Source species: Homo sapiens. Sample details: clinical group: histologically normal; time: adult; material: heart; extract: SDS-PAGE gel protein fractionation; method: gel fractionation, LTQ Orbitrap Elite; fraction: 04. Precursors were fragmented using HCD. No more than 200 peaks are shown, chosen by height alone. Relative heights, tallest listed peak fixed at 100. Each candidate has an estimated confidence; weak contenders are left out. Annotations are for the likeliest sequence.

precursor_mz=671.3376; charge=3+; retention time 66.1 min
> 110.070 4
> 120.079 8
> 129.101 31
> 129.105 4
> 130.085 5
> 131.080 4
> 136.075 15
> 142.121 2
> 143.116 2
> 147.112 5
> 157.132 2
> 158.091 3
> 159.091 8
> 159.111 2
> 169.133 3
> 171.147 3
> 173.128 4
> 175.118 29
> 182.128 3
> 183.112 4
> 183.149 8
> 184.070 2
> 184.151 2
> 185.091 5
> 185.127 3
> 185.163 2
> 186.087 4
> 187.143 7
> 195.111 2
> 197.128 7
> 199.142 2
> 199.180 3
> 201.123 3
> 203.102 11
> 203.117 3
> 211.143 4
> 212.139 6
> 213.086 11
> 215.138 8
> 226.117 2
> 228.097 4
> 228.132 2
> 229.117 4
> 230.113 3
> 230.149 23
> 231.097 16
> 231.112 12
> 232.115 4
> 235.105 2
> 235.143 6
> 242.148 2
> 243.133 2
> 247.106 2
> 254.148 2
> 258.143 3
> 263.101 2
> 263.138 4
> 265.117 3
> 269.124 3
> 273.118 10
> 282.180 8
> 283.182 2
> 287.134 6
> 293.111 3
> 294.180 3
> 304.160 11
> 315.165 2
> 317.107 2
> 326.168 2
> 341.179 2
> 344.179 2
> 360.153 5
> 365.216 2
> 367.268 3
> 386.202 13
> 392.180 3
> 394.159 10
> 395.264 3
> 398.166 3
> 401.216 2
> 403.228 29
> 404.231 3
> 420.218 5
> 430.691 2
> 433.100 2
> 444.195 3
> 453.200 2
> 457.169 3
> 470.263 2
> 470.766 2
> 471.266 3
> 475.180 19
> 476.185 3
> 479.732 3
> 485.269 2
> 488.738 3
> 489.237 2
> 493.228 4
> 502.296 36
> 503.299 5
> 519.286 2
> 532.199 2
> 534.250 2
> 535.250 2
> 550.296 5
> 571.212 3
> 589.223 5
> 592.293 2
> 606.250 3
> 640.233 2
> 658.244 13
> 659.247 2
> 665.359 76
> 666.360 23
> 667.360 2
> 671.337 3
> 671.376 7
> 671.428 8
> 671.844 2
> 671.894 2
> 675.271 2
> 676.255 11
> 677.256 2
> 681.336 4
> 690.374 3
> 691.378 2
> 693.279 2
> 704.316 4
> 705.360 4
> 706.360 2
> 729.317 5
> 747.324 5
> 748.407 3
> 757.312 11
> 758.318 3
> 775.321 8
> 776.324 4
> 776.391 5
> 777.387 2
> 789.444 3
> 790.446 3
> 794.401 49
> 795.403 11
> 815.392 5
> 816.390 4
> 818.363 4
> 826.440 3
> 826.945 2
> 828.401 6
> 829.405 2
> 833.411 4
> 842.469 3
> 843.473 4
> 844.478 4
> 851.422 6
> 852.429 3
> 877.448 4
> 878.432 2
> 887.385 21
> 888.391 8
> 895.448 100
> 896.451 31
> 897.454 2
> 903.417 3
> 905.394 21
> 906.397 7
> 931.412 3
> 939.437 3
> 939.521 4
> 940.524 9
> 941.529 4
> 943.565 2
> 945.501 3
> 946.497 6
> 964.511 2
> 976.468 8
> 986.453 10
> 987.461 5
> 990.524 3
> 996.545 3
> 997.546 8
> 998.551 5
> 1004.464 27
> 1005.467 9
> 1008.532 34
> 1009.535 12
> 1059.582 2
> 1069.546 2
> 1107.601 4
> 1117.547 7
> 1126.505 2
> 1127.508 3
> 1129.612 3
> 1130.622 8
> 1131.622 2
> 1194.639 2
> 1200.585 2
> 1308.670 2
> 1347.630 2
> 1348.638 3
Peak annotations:
120.079	immonium F
136.075	immonium Y
158.091	y1-NH3+
171.147	VV-CO internal
175.118	y1+
185.091	PD-CO internal
187.143	IT-CO internal
197.128	IT-H2O internal
199.142	VV internal
201.123	VE-CO internal
203.102	TE-CO internal
212.139	b2-H2O+
213.086	PD internal
215.138	IT internal
229.117	VE internal
230.149	b2+
231.097	TE internal
235.105	DF-CO internal
235.143	YV-CO internal
263.101	DF internal
263.138	YV internal
265.117	EY-CO internal
287.134	y2-NH3+
293.111	EY internal
304.160	y2+
317.107	DGGS internal
326.168	ITE-H2O internal
341.179	KPD internal
344.179	ITE internal
360.153	PDF internal
386.202	y3-NH3+
392.180	EYV internal
394.159	TEY internal
403.228	y3+
404.231	y3+ iso1
444.195	b9-H2O++
453.200	b9++
475.180	PDFD internal
476.185	PDFD internal iso1
485.269	y4-NH3+
493.228	TEYV internal
502.296	y4+
503.299	y4+ iso1
532.199	PDFDG internal
589.223	PDFDGG internal
665.359	y5+
666.360	y5+ iso1
667.360	y5+ iso2
671.337	prec+++
704.316	b6+
776.391	y6-H2O+
777.387	y6-H2O+ iso1
794.401	y6+
795.403	y6+ iso1
818.363	b8+
887.385	b9-H2O+
888.391	b9-H2O+ iso1
895.448	y7+
896.451	y7+ iso1
897.454	y7+ iso2
905.394	b9+
906.397	b9+ iso1
976.468	a10+
986.453	b10-H2O+
987.461	b10-H2O+ iso1
990.524	y8-H2O+
1004.464	b10+
1005.467	b10+ iso1
1008.532	y8+
1009.535	y8+ iso1
1107.601	y9+
1117.547	b11+
1194.639	y10+
1200.585	b12-H2O+
1308.670	y12+
1347.630	b13+
1348.638	b13+ iso1
Proposed peptides:
  TKPDFDGGSVITEYVVER, 99%
Theoretical neutral mass: 2010.9898 Da
Error: +0.6 ppm
Intensity explained: 63%
Protein match: Titin (TTN, Q8WZ42)
Precursor neutral mass: 2010.991 Da